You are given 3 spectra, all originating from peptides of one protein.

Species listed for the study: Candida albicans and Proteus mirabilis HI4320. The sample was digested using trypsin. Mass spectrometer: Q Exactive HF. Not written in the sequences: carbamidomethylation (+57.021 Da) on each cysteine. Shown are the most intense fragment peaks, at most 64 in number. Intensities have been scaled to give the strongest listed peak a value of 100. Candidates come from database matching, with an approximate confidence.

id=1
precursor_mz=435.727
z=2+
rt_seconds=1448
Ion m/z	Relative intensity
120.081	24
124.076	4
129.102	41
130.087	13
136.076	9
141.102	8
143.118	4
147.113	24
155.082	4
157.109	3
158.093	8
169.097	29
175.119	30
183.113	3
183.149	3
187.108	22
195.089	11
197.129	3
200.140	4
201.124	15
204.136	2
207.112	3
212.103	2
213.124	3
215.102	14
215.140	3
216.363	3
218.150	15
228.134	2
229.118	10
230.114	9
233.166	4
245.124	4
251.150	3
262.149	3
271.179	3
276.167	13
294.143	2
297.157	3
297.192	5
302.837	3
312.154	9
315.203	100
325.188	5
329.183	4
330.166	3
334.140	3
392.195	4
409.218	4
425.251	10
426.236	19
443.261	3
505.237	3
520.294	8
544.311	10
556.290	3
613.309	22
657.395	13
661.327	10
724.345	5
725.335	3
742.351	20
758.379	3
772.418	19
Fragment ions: {"y1 +R": 175.119, "y2 +S": 262.149, "y3 +F": 409.218, "y4 +F": 556.290, "y5 +G": 613.309, "y6 +E": 742.351, "y1-18": 157.109, "y1-17": 158.093, "y2-17": 245.124, "y3-17": 392.195, "y6-18": 724.345, "y6-17": 725.335, "b3-18": 297.157, "immonium F": 120.081}
Possible identities:
1. KEGFFSR, 99%

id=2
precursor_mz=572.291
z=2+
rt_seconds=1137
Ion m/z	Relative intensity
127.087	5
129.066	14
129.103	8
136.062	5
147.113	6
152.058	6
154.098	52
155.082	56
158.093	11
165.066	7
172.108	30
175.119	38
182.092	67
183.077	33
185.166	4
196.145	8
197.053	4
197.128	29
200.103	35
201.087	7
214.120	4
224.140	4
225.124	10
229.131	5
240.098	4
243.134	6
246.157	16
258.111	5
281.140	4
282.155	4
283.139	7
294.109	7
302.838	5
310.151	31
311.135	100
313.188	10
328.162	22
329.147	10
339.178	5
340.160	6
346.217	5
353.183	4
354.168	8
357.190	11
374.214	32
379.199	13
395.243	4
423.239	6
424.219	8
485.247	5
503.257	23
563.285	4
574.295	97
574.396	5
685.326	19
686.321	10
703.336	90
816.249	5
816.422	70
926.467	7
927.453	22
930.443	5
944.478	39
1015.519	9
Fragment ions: {"y1 +R": 175.119, "y2 +A": 246.157, "y3 +Q": 374.214, "y4 +E": 503.257, "y5 +A": 574.295, "y6 +E": 703.336, "y7 +L": 816.422, "y8 +Q": 944.478, "y9 +A": 1015.519, "b2 +QA": 200.103, "b3 +Q": 328.162, "y1-17": 158.093, "y2-17": 229.131, "y3-17": 357.190, "y4-18": 485.247, "y6-18": 685.326, "y8-18": 926.467, "y8-17": 927.453, "b2-18": 182.092, "b2-17": 183.077, "b3-18": 310.151, "b3-17": 311.135, "b4-18": 423.239, "b4-17": 424.219, "a2": 172.108, "precursor-18^2": 563.285, "int(EA)": 201.087, "int(LE-18)": 225.124, "int(EQ-18)": 240.098, "int(LE)": 243.134, "int(EQ)": 258.111, "int(AQL)": 313.188, "int(AEQ)": 329.147}
Possible identities:
1. QAQLEAEQAR, 99%

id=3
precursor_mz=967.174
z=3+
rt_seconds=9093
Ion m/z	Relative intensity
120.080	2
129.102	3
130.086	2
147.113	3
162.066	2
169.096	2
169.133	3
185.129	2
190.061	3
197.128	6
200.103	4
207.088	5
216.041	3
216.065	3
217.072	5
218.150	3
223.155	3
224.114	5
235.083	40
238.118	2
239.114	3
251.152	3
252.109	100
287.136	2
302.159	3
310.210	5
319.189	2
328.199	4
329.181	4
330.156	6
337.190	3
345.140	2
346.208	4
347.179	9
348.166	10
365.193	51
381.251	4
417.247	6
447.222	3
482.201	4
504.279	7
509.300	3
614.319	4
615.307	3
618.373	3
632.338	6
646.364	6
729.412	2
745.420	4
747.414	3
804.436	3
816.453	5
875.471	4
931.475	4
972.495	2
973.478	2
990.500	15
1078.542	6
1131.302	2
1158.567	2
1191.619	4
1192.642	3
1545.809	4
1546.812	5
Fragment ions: {"y1 +K": 147.113, "y2 +A": 218.150, "y3 +Q": 346.208, "y4 +A": 417.247, "y5 +S": 504.279, "y6 +Q": 632.338, "y7 +I": 745.420, "y8 +A": 816.453, "y9 +D": 931.475, "y10 +F": 1078.542, "y11 +I": 1191.619, "y15": 1545.809, "b2 +NH": 252.109, "b3 +I": 365.193, "y1-18": 129.102, "y1-17": 130.086, "y3-18": 328.199, "y3-17": 329.181, "y6-18": 614.319, "y6-17": 615.307, "b2-17": 235.083, "b3-18": 347.179, "b3-17": 348.166, "a2": 224.114, "int(PA)": 169.096, "int(PV-28)": 169.133, "int(IA)": 185.129, "int(PV)": 197.128, "int(AQ)": 200.103, "int(HI-28)": 223.155, "int(HT)": 239.114, "int(HI)": 251.152, "int(QSA)": 287.136, "int(IPV)": 310.210, "int(TGAD)": 345.140, "int(PVIA)": 381.251, "int(IFDA)": 447.222, "int(PVIAQH)": 646.364, "immonium F": 120.080, "y15 iso1": 1546.812}
Possible identities:
1. NHIPVIAQHTGADPASVIFDAIQSAQAK, 99%

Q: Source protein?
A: Signal recognition particle receptor FtsY (ftsY, B4EX04, Proteus mirabilis).

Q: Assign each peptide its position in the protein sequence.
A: QAQLEAEQAR (67-76), KEGFFSR (307-313), NHIPVIAQHTGADPASVIFDAIQSAQAK (462-489).

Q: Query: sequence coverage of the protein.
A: 45 of 612 residues, which is 7%.